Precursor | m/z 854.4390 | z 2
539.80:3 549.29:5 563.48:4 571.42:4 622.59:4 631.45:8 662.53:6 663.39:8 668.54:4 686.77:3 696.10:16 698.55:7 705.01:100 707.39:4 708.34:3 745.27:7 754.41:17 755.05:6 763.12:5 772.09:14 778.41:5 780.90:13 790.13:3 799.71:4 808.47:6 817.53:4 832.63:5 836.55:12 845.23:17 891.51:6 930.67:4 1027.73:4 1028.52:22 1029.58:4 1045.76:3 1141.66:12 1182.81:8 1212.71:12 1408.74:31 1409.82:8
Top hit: VTVPVAIHLDHGSSFE - secure
PTMs: none; Formula: C77H118N20O24; Theoretical neutral mass: 1706.8628 Da; Cleavages seen: 9 of 15; Cleavage: one end was not made by the enzyme; Order taken from the database: V1-T2, P4-V5, G12-E16
Annotated peaks:
539.80 3 ?
549.29 5 ?
563.48 4 ?
571.42 4 y10²⁺
622.59 4 ?
631.45 8 ?
662.53 6 b7-H2O
663.39 8 y6
668.54 4 ?
686.77 3 ?
696.10 16 y13-H2O²⁺
698.55 7 ?
705.01 100 y13²⁺
707.39 4 ?
708.34 3 ?
745.27 7 ?
754.41 17 y14²⁺
755.05 6 ?
763.12 5 ?
772.09 14 b15-H2O²⁺
778.41 5 y7
780.90 13 ?
790.13 3 ?
799.71 4 b8-H2O
808.47 6 ?
817.53 4 b8
832.63 5 ?
836.55 12 ?
845.23 17 ?
891.51 6 y8
930.67 4 b9
1027.73 4 b10-H2O
1028.52 22 y9
1029.58 4 y9 isotope
1045.76 3 b10
1141.66 12 y10
1182.81 8 b11
1212.71 12 y11
1408.74 31 y13
1409.82 8 y13 isotope

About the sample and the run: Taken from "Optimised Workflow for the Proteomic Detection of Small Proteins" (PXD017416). The sample material stems from Bacillus subtilis subsp. subtilis str. 168. Experimental condition: strain: 168 trp+; material: cells; extract: trypsin digest; method: LTQ Orbitrap Elite, CID. Protease for the digest: trypsin. Dissociation method: CID. Expect fragment mass errors of up to 0.5 m/z.